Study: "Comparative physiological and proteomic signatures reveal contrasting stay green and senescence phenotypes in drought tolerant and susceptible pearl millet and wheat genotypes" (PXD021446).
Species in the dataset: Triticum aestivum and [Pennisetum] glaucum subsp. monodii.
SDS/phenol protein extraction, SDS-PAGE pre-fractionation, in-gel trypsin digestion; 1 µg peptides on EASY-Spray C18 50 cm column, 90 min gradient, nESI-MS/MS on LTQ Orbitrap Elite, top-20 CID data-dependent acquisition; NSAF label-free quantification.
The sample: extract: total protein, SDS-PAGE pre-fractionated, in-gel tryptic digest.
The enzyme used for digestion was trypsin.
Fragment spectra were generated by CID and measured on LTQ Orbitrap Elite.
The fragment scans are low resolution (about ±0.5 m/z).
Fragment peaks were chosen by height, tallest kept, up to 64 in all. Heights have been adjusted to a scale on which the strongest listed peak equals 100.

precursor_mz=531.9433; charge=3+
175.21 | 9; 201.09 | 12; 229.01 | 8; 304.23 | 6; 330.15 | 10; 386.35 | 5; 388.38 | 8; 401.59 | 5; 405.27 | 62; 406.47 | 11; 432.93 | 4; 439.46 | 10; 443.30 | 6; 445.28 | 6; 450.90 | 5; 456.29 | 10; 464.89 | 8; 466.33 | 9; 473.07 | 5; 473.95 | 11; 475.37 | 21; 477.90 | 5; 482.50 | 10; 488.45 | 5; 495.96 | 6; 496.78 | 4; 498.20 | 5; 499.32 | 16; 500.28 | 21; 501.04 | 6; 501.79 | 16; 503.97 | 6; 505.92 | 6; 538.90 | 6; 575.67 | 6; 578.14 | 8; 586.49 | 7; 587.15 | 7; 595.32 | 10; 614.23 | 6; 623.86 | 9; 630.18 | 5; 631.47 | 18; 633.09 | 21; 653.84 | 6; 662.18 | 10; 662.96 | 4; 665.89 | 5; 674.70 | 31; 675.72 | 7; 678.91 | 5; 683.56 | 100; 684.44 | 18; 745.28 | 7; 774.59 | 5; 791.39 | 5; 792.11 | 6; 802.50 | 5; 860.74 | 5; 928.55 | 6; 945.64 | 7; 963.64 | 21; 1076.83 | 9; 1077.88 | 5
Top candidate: DLTDSLM[Oxidation]K[Carbamyl]ILTER
Certainty: 0.90
Could also be: none
Modifications: oxidation on M7 and carbamylation on K8
Molecular formula: C66H116N18O25S
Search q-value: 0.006
Observed mass: 1592.808 Da
Residues whose order the peaks leave open: D1-L2, S5-L6
Ions assigned:
175.21 | 9 [y1]; 201.09 | 12 [a2]; 229.01 | 8 [b2]; 304.23 | 6 [y2]; 330.15 | 10 [b3]; 386.35 | 5 [?]; 388.38 | 8 [?]; 401.59 | 5 [?]; 405.27 | 62 [y3]; 406.47 | 11 [y3 isotope]; 432.93 | 4 [?]; 439.46 | 10 [?]; 443.30 | 6 [?]; 445.28 | 6 [b4]; 450.90 | 5 [?]; 456.29 | 10 [y11^3+]; 464.89 | 8 [?]; 466.33 | 9 [y7-18^2+]; 473.07 | 5 [?]; 473.95 | 11 [?]; 475.37 | 21 [y7^2+]; 477.90 | 5 [?]; 482.50 | 10 [b8^2+]; 488.45 | 5 [?]; 495.96 | 6 [?]; 496.78 | 4 [?]; 498.20 | 5 [?]; 499.32 | 16 [?]; 500.28 | 21 [y4-18]; 501.04 | 6 [?]; 501.79 | 16 [?]; 503.97 | 6 [?]; 505.92 | 6 [?]; 538.90 | 6 [b9^2+]; 575.67 | 6 [y9^2+]; 578.14 | 8 [?]; 586.49 | 7 [?]; 587.15 | 7 [?]; 595.32 | 10 [b10^2+]; 614.23 | 6 [?]; 623.86 | 9 [y10-18^2+]; 630.18 | 5 [?]; 631.47 | 18 [y5]; 633.09 | 21 [y10^2+]; 653.84 | 6 [?]; 662.18 | 10 [?]; 662.96 | 4 [?]; 665.89 | 5 [?]; 674.70 | 31 [y11-18^2+]; 675.72 | 7 [?]; 678.91 | 5 [?]; 683.56 | 100 [y11^2+]; 684.44 | 18 [?]; 745.28 | 7 [?]; 774.59 | 5 [?]; 791.39 | 5 [?]; 792.11 | 6 [?]; 802.50 | 5 [y6]; 860.74 | 5 [?]; 928.55 | 6 [?]; 945.64 | 7 [?]; 963.64 | 21 [b8]; 1076.83 | 9 [b9]; 1077.88 | 5 [b9 isotope]